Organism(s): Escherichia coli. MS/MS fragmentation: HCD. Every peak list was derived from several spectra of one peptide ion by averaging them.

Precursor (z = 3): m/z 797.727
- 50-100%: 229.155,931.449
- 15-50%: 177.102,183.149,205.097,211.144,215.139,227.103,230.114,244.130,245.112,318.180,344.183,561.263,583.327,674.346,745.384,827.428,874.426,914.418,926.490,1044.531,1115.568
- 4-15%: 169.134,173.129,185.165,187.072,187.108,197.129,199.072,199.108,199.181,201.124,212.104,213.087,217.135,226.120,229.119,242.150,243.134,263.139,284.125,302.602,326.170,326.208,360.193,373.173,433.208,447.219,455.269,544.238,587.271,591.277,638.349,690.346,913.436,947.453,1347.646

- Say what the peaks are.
  173.129	int. SL-CO
177.102	a2
187.072	int. GE
187.108	y2-NH3
201.124	int. SL
205.097	b2
215.139	int. LE-CO
229.119	int. ID
242.150	int. AIG
243.134	int. LE
318.180	b3
373.173	int. DSAV
433.208	b4
447.219	y4
544.238	y5-NH3
561.263	y5
591.277	b6
674.346	y6
690.346	b7
745.384	y7
874.426	y8
913.436	y9-H2O
914.418	y9-NH3
931.449	y9
947.453	b9
1044.531	y10
1115.568	y11
1347.646	b13

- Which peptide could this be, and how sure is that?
  GFIDSAVQESLEAIGEALNENGK (0.99)